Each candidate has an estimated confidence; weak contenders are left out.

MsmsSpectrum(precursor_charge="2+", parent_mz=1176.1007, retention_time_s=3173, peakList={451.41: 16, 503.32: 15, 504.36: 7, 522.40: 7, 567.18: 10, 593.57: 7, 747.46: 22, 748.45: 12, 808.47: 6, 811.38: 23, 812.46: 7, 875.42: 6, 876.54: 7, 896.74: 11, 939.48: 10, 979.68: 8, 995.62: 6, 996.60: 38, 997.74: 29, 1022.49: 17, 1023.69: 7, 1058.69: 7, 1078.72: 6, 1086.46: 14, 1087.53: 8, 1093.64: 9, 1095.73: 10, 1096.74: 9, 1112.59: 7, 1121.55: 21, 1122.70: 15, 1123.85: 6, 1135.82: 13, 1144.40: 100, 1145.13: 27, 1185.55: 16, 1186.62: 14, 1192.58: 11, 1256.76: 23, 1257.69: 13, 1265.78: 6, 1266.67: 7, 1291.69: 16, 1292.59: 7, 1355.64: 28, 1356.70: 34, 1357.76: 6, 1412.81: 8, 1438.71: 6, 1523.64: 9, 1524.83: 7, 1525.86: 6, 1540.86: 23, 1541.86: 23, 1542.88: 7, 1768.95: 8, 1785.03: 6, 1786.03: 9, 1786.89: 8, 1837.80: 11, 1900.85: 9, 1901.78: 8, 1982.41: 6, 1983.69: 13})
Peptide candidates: {"[iTRAQ8plex]-M[Oxidation]DENEFVAVTSTNAAK[iTRAQ8plex]": "almost certain"}
Molecular formula: C86[13C]14H163N25[15N]2O35S | Calculated mass: 2350.1936 Da | Share of listed intensity explained: 33% | Backbone bonds with an ion: 11 of 15 | Source protein: Dihydropyrimidinase-related protein 4 (Dpysl4, Q62951) | Precursor neutral mass: 2350.187 Da | Order taken from the database: M1-D2, E3-N4, T10-S11, T12-N13
Assigned peaks:
ion	m/z
y1	451.41
y2	522.40
b2	567.18
y3	593.57
y5	808.47
b5	939.48
y7	996.60
y7 13C	997.74
y8-17	1078.72
b6	1086.46
b6 13C	1087.53
y8	1095.73
b7	1185.55
b7 13C	1186.62
y10	1265.78
b9	1355.64
y11	1412.81
b10-18	1438.71
y12	1541.86
y12 13C	1542.88
y14	1785.03
b15	1900.85
b15 13C	1901.78

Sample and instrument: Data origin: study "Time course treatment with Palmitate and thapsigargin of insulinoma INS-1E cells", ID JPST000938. This sample is of Rattus rattus origin. Recorded for this sample: material: INS-1E insulinoma cells; strain: INS-1E. Digestion protease: trypsin. Instrument used: LTQ Orbitrap Velos. Fragmentation used: CID. MS2 resolution: low (0.5 m/z tolerance).